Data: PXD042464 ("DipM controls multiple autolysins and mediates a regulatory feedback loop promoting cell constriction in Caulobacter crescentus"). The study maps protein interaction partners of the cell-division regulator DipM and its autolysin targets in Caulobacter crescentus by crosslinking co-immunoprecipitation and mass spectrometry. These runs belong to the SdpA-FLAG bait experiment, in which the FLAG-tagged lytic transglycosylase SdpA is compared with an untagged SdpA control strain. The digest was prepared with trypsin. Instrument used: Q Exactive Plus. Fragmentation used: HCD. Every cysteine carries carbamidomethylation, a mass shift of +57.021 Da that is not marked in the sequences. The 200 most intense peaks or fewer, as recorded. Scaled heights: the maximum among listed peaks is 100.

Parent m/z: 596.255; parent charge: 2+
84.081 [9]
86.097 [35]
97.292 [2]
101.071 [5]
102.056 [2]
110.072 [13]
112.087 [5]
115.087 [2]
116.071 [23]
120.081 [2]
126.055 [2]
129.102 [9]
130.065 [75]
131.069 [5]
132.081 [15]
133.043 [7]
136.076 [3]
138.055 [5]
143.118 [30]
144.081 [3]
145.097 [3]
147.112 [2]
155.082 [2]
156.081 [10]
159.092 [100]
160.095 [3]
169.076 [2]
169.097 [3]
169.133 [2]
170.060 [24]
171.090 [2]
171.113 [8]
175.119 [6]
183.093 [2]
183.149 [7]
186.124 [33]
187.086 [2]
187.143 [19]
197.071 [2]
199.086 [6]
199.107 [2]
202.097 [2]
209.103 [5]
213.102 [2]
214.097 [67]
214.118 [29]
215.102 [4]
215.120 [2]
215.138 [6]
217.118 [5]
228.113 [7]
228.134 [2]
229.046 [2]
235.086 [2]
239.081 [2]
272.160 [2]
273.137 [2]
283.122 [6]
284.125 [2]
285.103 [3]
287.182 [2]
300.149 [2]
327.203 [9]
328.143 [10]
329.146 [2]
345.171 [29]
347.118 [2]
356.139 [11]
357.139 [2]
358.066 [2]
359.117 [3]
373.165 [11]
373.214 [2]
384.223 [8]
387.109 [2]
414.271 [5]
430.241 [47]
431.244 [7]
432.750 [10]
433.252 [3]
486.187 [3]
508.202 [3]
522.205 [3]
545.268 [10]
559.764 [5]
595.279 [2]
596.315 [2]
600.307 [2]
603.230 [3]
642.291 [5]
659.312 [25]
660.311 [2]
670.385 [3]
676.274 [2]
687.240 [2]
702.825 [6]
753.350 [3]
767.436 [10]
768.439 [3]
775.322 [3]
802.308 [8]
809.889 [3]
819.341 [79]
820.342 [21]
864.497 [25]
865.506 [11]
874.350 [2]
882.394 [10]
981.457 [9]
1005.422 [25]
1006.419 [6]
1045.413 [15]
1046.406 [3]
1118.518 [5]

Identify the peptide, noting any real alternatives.
1) WWCNDGRTP, 0.99

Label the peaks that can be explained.
116.07 -> y1; 217.12 -> y2; 430.24 -> y4; 545.27 -> y5; 273.14 -> y5++; 659.31 -> y6; 819.34 -> y7; 1005.42 -> y8; 373.17 -> b2; 199.11 -> y2-H2O; 802.31 -> y7-NH3; 345.17 -> a2; 112.09 -> R-NH3 immonium; 133.04 -> C(cam) immonium; 159.09 -> W immonium; 160.10 -> W immonium isotope; 431.24 -> y4 isotope; 660.31 -> y6 isotope; 820.34 -> y7 isotope; 1006.42 -> y8 isotope

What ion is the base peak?
The peak at m/z 159.092 is W immonium: the immonium ion of tryptophan.